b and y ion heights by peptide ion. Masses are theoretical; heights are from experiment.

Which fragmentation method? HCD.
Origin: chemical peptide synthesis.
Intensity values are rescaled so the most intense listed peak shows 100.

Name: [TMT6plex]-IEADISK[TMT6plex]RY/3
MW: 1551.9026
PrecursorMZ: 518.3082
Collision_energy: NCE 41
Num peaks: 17
182.081 5 y1
338.182 2 y2
343.254 15 b1
448.282 48 y5++
472.297 25 b2
541.314 5 y7++
543.334 19 b3
605.835 12 y8++
608.371 8 b7++
658.361 100 b4
771.445 6 b5
782.472 3 y4
858.477 6 b6
895.556 3 y5
1010.583 3 y6
1081.620 7 y7
1210.663 6 y8

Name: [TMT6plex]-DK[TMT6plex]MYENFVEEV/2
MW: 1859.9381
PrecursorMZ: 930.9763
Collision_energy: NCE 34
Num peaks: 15
118.086 5 y1
345.197 11 b1
376.171 1 y3
563.304 30 b5++
620.326 100 b6++
693.860 58 b7++
702.455 3 b2
743.394 19 b8++
807.916 19 b9++
833.496 3 b3
872.437 7 b10++
996.559 3 b4
1125.601 4 b5
1239.644 8 b6
1386.713 3 b7

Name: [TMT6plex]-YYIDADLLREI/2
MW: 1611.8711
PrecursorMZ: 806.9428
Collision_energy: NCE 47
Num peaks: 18
132.102 3 y1
261.145 2 y2
393.234 100 b1
417.246 22 y3
529.298 2 y9++
530.330 55 y4
556.297 68 b2
643.414 58 y5
669.381 22 b3
758.441 3 y6
784.408 59 b4
829.478 27 y7
855.445 9 b5
944.505 5 y8
970.472 67 b6
1057.589 3 y9
1083.556 4 b7
1220.652 2 y10

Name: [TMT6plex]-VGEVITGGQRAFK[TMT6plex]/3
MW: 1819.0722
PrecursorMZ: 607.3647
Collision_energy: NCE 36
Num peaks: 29
329.239 33 b1
375.745 4 y4++
376.276 32 y1
386.260 8 b2
439.774 3 y5++
468.285 4 y6++
496.796 7 y7++
515.303 45 b3
523.344 39 y2
547.319 9 y8++
594.381 56 y3
603.861 13 y9++
613.856 20 b10++
614.371 66 b4
649.375 5 b11++
653.396 28 y10++
717.917 11 y11++
722.909 7 b12++
727.455 43 b5
746.428 100 y12++
828.503 17 b6
885.524 8 b7
942.546 11 b8
992.584 7 y7
1070.604 6 b9
1093.632 12 y8
1206.716 8 y9
1305.784 4 y10
1491.848 4 y12

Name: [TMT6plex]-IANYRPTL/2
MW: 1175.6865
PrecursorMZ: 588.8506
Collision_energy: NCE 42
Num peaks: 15
233.150 28 y2
325.187 3 y5++
330.202 49 y3
343.254 62 b1
414.291 53 b2
424.253 40 b5++
472.779 4 b6++
486.303 6 y4
523.303 4 b7++
528.334 100 b3
649.367 6 y5
691.398 33 b4
763.410 4 y6
834.447 25 y7
847.499 2 b5

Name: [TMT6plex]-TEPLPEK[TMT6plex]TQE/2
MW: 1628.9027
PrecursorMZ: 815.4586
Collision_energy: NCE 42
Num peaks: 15
331.218 58 b1
460.260 99 b2
480.764 2 y6++
557.313 39 b3
627.379 8 b7++
670.397 49 b4
677.903 3 b8++
734.425 33 y4
741.932 5 b9++
863.467 8 y5
896.493 13 b6
960.520 100 y6
1073.604 8 y7
1170.657 30 y8
1299.699 4 y9

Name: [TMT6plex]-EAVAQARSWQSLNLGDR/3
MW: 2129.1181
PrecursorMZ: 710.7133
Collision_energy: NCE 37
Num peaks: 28
175.119 100 y1
347.167 11 y3
359.213 21 b1
430.250 18 b2
460.251 7 y4
478.280 18 b7++
521.796 4 b8++
529.318 29 b3
574.294 11 y5
600.355 25 b4
614.835 7 b9++
678.865 14 b10++
687.378 11 y6
701.863 4 y12++
722.381 21 b11++
728.414 18 b5
774.410 21 y7
778.923 11 b12++
799.451 7 b6
801.411 7 y14++
835.944 29 b13++
850.945 4 y15++
886.464 18 y16++
892.486 4 b14++
902.469 11 y8
978.510 25 b16++
1088.548 7 y9
1175.580 11 y10

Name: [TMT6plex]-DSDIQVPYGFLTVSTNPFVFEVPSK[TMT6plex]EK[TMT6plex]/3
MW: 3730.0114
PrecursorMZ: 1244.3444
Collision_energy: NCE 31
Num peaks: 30
345.197 2 b1
376.276 12 y1
523.834 18 y5++
547.256 15 b3
573.368 10 y6++
637.890 2 y7++
660.340 8 b4
711.424 5 y8++
760.958 5 y9++
788.399 27 b5
883.019 25 y11++
887.467 100 b6
940.040 8 y12++
990.564 5 y13++
1034.080 8 y14++
1046.661 60 y5
1083.614 2 y15++
1145.729 12 y6
1147.583 10 b8
1204.605 8 b9
1274.772 10 y7
1351.673 8 b10
1421.840 22 y8
1422.783 22 y21++
1464.757 5 b11
1520.909 8 y9
1565.805 5 b12
1664.873 2 b13
1765.030 12 y11
1966.996 2 b16

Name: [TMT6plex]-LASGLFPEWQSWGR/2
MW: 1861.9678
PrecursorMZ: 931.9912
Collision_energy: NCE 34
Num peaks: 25
175.119 23 y1
232.140 10 y2
343.254 100 b1
414.291 66 b2
418.220 9 y3
501.323 38 b3
505.252 15 y4
523.246 2 y8++
558.345 41 b4
633.310 8 y5
671.429 78 b5
818.497 93 b6
915.550 2 b7
948.432 2 y7
1044.593 31 b8
1045.485 60 y8
1192.553 27 y9
1230.672 7 b9
1305.637 9 y10
1358.731 8 b10
1362.659 19 y11
1445.763 4 b11
1449.691 27 y12
1520.728 34 y13
1688.863 4 b13

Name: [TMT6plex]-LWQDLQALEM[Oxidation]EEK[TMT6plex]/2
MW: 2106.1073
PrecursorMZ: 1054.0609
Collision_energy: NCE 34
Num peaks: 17
343.254 100 b1
376.276 64 y1
505.318 36 y2
529.334 43 b2
634.361 21 y3
657.392 29 b3
772.419 100 b4
781.396 14 y4
885.503 21 b5
910.439 14 y5
1013.562 71 b6
1023.523 14 y6
1084.599 21 b7
1094.560 14 y7
1197.683 14 b8
1326.725 14 b9
1335.703 7 y9

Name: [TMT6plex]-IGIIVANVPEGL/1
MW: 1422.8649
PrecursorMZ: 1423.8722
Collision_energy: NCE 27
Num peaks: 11
343.254 2 b1
400.276 1 b2
415.219 4 y4
513.360 7 b3
626.444 14 b4
725.512 21 b5
796.549 19 b6
910.592 35 b7
1009.661 100 b8
1235.756 4 b10
1292.778 2 b11